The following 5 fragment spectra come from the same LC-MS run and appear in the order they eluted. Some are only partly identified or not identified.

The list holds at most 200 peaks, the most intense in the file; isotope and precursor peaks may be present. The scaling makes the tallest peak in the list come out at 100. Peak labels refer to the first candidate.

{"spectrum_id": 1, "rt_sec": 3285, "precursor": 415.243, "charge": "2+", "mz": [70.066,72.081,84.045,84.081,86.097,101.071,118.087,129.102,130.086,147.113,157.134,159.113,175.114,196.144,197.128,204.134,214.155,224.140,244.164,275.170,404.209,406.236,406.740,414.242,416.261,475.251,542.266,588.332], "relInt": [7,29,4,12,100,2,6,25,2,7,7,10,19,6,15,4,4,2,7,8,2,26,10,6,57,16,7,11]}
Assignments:
147.113 y1 +K
204.134 y2 +G
275.170 y3 +A
404.209 y4 +E
475.251 y5 +A
588.332 y6 +L
129.102 y1-H2O
130.086 y1-NH3
224.140 b2-H2O
101.071 a1
214.155 a2
406.236 parent-H2O(2+)
84.045 imm. E-H2O
84.081 imm. K-NH3
86.097 imm. L/I
406.740 parent-H2O(2+) isotope
Best candidate: QLLAEAGK
Probability: 99%
Runners-up: none

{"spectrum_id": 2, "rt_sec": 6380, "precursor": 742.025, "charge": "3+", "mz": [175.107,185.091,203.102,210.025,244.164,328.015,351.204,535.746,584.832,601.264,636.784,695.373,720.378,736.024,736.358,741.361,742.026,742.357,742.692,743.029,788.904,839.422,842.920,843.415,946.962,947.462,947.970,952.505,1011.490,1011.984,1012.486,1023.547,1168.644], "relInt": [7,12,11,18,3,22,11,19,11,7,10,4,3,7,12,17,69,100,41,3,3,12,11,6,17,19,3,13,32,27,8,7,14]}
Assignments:
351.204 y3 +GFK
695.373 y7
952.505 y10 +SGL
1023.547 y11 +A
720.378 y14(2+) +REM
788.904 y15(2+) +H
839.422 y16(2+) +T
946.962 y18(2+) +SQ
1011.490 y19(2+) +E
203.102 b2 +TT
535.746 b9(2+)
601.264 b10(2+) +M
636.784 b11(2+) +A
185.091 b2-H2O
175.107 a2
736.024 parent-H2O(3+)
736.358 parent-NH3(3+)
742.026 parent(3+)
742.357 parent(3+) isotope
742.692 parent(3+) 2nd isotope
743.029 parent(3+) 3rd isotope
947.462 y18(2+) isotope
947.970 y18(2+) 2nd isotope
1011.984 y19(2+) isotope
1012.486 y19(2+) 2nd isotope
Best candidate: TTESQTHREMASGLSSAVGFK
Probability: 99%
Runners-up: none

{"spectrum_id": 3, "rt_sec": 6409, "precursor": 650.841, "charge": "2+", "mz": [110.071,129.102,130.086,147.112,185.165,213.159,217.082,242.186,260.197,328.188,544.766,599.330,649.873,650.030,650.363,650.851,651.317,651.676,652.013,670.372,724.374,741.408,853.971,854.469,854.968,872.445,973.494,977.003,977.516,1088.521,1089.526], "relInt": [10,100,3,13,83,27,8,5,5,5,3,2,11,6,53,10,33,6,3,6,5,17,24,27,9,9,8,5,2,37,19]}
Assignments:
147.112 y1 +K
260.197 y2 +L
599.330 y5 +HMA
670.372 y6 +A
741.408 y7 +A
872.445 y8 +M
973.494 y9 +T
1088.521 y10 +D
544.766 y10(2+)
213.159 b2 +LV
328.188 b3 +D
129.102 y1-H2O
130.086 y1-NH3
242.186 y2-H2O
724.374 y7-NH3
185.165 a2
217.082 int. DT
110.071 imm. H
1089.526 y10 isotope
Best candidate: LVDTMAAHMALK
Probability: 99%
Runners-up: none

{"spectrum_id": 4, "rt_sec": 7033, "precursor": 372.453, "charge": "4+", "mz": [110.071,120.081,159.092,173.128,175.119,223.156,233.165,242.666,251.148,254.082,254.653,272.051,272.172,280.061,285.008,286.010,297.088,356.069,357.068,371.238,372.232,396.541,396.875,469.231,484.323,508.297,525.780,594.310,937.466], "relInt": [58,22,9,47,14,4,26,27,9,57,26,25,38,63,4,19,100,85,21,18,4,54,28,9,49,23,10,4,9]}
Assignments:
175.119 y1 +R
272.172 y2 +P
508.297 y4 +HV
254.653 y4(2+)
937.466 y8
469.231 y8(2+)
525.780 y9(2+) +L
594.310 y10(2+) +H
396.541 y10(3+)
173.128 a2
110.071 imm. H
159.092 imm. W
396.875 y10(3+) isotope
Best candidate: VTVHLGEGWHVPR
Probability: 99%
Runners-up: none

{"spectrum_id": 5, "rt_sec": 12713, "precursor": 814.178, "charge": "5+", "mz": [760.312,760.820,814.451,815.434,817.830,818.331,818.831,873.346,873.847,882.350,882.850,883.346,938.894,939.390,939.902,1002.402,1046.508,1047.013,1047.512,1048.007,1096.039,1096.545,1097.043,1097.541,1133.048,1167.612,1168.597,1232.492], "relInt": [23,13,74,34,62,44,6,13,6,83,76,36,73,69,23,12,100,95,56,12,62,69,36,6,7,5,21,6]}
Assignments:
1002.402 y7
1232.492 y9 +TE
760.312 y11(2+) +TW
817.830 y12(2+) +D
882.350 y13(2+) +E
938.894 y14(2+) +L
1046.508 b19(2+)
1096.039 b20(2+) +V
873.346 y13-H2O(2+)
760.820 y11(2+) isotope
818.331 y12(2+) isotope
818.831 y12(2+) 2nd isotope
873.847 y13-H2O(2+) isotope
882.850 y13(2+) isotope
883.346 y13(2+) 2nd isotope
939.390 y14(2+) isotope
1047.013 b19(2+) isotope
1047.512 b19(2+) 2nd isotope
1048.007 b19(2+) 3rd isotope
1096.545 b20(2+) isotope
1097.043 b20(2+) 2nd isotope
1097.541 b20(2+) 3rd isotope
Best candidate: KKSPYSMDANLLHISYEGGVLEDTWTEHEEDMWR
Probability: 60%
Runners-up: none

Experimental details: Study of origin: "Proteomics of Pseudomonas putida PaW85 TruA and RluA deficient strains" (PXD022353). Source species: Pseudomonas putida KT2440. Sample details: strain: PaW85 (KT2440 isogenic); material: whole cells; genotype: wild type; medium: M9 glucose + casamino acids; time: mid-log phase. Protease used: trypsin. Measured on LTQ Orbitrap XL.